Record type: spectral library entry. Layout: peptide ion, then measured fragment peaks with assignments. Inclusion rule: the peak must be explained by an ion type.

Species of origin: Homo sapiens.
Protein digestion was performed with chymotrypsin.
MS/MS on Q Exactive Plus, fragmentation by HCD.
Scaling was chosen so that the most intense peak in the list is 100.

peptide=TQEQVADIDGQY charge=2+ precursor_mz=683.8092
101.071, 100 = imm. Q
102.055, 6 = imm. E
136.075, 30 = imm. Y
182.081, 30 = y1
230.113, 30 = b2
286.139, 6 = internal VAD
292.128, 32 = y2-H2O
293.111, 41 = y2-NH3
301.113, 19 = internal DGQ
310.139, 15 = y2
339.166, 6 = internal EQV-H2O
344.145, 8 = internal DID
350.134, 13 = y3-NH3
357.176, 6 = internal EQV
359.155, 10 = b3
414.200, 7 = internal QVAD
415.180, 7 = internal ADID
465.156, 6 = y4-NH3
487.214, 18 = b4
568.273, 6 = b5-H2O
569.259, 6 = b5-NH3
586.282, 19 = b5
657.322, 7 = b6
772.343, 18 = b7
885.429, 5 = b8
Chance of being right: 99%

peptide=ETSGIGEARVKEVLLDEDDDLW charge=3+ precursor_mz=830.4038
102.055, 4 = a1
159.091, 32 = imm. W
203.102, 10 = a2
205.097, 100 = y1
213.087, 9 = b2-H2O
229.118, 4 = internal EV
231.097, 6 = b2
245.076, 5 = internal DE
300.120, 4 = b3-H2O
318.180, 12 = y2
342.203, 5 = internal EVL
346.087, 5 = internal DDD
357.140, 13 = b4-H2O
375.153, 6 = b4
460.239, 6 = a5
470.224, 8 = b5-H2O
475.129, 6 = internal DEDD
488.236, 4 = b5
527.243, 3 = b6-H2O
840.449, 6 = b16-H2O^2
849.453, 8 = b16^2
883.428, 3 = b9-H2O
901.431, 4 = b9
962.482, 5 = b18-H2O^2
971.476, 12 = b18^2
1000.507, 6 = b10
1001.493, 7 = y17^2
1019.998, 3 = b19-H2O^2
1020.508, 5 = b19-NH3^2
1029.005, 6 = b19^2
1077.511, 26 = b20-H2O^2
1086.517, 51 = b20^2
1128.598, 4 = b11
1134.555, 4 = b21-NH3^2
1143.055, 7 = b21^2
1257.655, 4 = b12
1356.699, 5 = b13
1469.799, 4 = b14
Chance of being right: 99%